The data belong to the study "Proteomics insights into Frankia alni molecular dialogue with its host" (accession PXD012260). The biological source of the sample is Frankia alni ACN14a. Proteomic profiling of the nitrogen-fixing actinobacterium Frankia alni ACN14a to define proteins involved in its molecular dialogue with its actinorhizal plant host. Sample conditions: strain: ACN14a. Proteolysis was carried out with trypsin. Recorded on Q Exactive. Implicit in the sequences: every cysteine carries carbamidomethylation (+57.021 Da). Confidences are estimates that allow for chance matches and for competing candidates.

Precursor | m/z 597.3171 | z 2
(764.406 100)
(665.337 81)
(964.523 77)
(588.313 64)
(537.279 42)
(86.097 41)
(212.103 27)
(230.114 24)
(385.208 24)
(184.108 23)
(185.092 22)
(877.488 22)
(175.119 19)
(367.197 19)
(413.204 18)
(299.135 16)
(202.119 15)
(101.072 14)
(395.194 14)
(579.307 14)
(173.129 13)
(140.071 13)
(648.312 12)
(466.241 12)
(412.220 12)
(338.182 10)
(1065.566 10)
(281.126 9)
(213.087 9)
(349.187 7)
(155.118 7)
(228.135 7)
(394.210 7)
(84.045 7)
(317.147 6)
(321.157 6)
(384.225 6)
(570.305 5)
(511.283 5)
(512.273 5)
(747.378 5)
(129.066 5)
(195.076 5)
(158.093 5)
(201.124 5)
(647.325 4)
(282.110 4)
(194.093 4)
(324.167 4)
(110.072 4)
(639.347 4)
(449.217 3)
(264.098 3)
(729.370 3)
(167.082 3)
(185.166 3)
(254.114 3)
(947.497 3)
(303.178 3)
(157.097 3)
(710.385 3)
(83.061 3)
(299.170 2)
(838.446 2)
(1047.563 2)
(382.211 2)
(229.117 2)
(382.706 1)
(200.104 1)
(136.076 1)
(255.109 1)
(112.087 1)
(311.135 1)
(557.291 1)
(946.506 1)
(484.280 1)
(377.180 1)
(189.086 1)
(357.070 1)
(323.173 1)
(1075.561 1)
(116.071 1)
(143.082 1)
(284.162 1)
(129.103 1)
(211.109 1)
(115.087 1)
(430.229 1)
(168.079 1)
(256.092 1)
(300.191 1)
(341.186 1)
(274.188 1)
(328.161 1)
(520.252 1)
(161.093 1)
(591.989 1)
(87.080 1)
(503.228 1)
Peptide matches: {"QTSIVQAQYR": "99%"}
Error: -0.3 ppm
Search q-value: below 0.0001
Observed mass: 1192.620 Da
Stretches of unproven order: none
Peaks accounted for: imm Q-NH3 at 84.045 | imm L/I at 86.097 | a1 at 101.072 | imm R-NH3 at 112.087 | imm Y at 136.076 | y1-NH3 at 158.093 | internal TS-CO at 161.093 | internal SI-CO at 173.129 | y1 at 175.119 | internal TS at 189.086 | internal QA at 200.104 | internal SI at 201.124 | a2 at 202.119 | b2-H2O at 212.103 | b2-NH3 at 213.087 | internal VQ at 228.135 | b2 at 230.114 | b3-H2O at 299.135 | internal VQA at 299.170 | internal SIV at 300.191 | b3 at 317.147 | y2-NH3 at 321.157 | internal QAQ at 328.161 | y2 at 338.182 | y6²⁺ at 382.706 | b4-H2O at 412.220 | b4-NH3 at 413.204 | b4 at 430.229 | y3-NH3 at 449.217 | y3 at 466.241 | b5-H2O at 511.283 | b5-NH3 at 512.273 | y4-NH3 at 520.252 | y4 at 537.279 | p-H2O²⁺ at 588.313 | b6-H2O at 639.347 | y5-NH3 at 648.312 | y5 at 665.337 | b7-H2O at 710.385 | y6-NH3 at 747.378 | y6 at 764.406 | b8-H2O at 838.446 | y7 at 877.488 | y8-H2O at 946.506 | y8-NH3 at 947.497 | y8 at 964.523 | y9-H2O at 1047.563 | y9 at 1065.566